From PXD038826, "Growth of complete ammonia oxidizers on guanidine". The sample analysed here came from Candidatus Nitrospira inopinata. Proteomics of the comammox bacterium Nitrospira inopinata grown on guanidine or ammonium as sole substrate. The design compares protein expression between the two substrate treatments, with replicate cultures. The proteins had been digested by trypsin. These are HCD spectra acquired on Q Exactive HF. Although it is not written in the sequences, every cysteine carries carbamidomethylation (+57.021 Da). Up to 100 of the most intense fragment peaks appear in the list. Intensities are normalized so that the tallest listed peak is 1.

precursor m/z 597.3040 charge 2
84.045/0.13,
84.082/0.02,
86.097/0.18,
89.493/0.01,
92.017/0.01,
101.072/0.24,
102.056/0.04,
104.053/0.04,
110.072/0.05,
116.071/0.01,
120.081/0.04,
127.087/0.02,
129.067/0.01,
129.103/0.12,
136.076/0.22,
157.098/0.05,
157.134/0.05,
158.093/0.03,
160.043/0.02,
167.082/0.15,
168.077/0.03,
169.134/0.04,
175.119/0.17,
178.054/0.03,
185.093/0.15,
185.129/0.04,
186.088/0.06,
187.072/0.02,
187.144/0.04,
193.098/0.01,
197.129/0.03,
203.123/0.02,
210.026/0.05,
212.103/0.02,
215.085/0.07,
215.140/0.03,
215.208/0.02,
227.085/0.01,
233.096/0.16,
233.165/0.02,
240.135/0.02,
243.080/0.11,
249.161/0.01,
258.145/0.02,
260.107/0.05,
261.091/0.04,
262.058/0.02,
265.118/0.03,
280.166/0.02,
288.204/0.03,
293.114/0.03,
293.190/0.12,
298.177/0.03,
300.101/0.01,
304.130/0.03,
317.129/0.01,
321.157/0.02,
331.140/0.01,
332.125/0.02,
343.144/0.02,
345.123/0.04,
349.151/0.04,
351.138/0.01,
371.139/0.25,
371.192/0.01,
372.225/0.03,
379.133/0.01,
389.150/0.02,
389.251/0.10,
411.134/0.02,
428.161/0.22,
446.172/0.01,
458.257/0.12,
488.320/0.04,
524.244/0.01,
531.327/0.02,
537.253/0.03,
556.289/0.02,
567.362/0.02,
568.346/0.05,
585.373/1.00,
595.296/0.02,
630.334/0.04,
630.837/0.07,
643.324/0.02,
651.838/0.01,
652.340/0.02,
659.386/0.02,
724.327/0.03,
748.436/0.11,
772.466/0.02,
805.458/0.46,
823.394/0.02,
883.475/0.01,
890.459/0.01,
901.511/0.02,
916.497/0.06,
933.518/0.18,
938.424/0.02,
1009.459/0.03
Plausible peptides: {"EMQGYPVTIR": 0.99}
Modifications: none; Molecular formula: C52H84N14O16S; Monoisotopic mass: 1192.5910 Da; Backbone bonds with an ion: 8 of 9; Protein: Pyruvate, phosphate dikinase (ppdK, A0A0S4KV12); Species: Candidatus Nitrospira; Precursor neutral mass: 1192.593 Da; Residues whose order the peaks leave open: E1-M2
Identified fragments:
175.12	y1
288.20	y2
389.25	y3
488.32	y4
585.37	y5
293.19	y5++
748.44	y6
805.46	y7
933.52	y8
261.09	b2
389.15	b3
446.17	b4
158.09	y1-NH3
372.23	y3-NH3
567.36	y5-H2O
568.35	y5-NH3
916.50	y8-NH3
458.26	y8-H2O++
243.08	b2-H2O
371.14	b3-H2O
428.16	b4-H2O
102.06	a1
233.10	a2
169.13	int. PV-CO
186.09	int. QG
187.14	int. TI-CO
197.13	int. PV
215.14	int. TI
260.11	int. MQ
280.17	int. PVT-H2O
298.18	int. PVT
317.13	int. MQG
349.15	int. QGY
84.05	immonium E-H2O
86.10	immonium L/I
101.07	immonium Q
104.05	immonium M
136.08	immonium Y